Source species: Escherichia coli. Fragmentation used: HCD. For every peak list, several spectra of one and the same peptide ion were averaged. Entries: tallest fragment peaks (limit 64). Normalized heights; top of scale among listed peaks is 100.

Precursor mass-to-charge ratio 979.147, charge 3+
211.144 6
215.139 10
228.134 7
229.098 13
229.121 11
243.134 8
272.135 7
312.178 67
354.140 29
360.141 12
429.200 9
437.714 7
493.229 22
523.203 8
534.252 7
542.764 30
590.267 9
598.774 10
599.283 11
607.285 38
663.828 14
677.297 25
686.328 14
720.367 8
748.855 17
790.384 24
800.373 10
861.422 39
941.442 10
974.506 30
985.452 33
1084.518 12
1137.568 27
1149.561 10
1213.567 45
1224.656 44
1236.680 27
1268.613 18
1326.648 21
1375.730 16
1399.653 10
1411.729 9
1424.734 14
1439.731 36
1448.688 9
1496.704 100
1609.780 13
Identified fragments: 312.178 is y2 +HR, 590.267 is y4 +YD, 677.297 is y5 +S, 790.384 is y6 +L, 861.422 is y7 +A, 974.506 is y8 +L, 1137.568 is y9 +Y, 1268.613 is y10 +M, 1399.653 is y11 +M, 1496.704 is y12 +P, 748.855 is y12^2, 1609.780 is y13 +L, 272.135 is b2 +DR, 686.328 is b6, 800.373 is b7 +N, 429.200 is b8^2 +G, 985.452 is b9 +Q, 493.229 is b9^2, 1084.518 is b10 +V, 542.764 is b10^2, 1213.567 is b11 +E, 607.285 is b11^2, 1326.648 is b12 +I, 663.828 is b12^2, 1439.731 is b13 +L, 720.367 is b13^2, 534.252 is b10-17^2, 1149.561 is b11-64, 598.774 is b11-17^2, 1375.730 is b13-64, 1411.729 is a13, 211.144 is int LP, 215.139 is int EI-28, 228.134 is int QV, 229.098 is int PM, 229.121 is int VE, 243.134 is int EI, 360.141 is int PMM, 523.203 is int PMMY, 599.283 is b11-17^2 M+1
Proposed sequence: DRPM[Oxidation]AVNGQVEILPMMYLALSYDHR
Conf.: secure
Modifications: oxidation on M4
From protein: Dihydrolipoyllysine-residue succinyltransferase component of 2-oxoglutarate dehydrogenase complex (sucB, P0AFG6)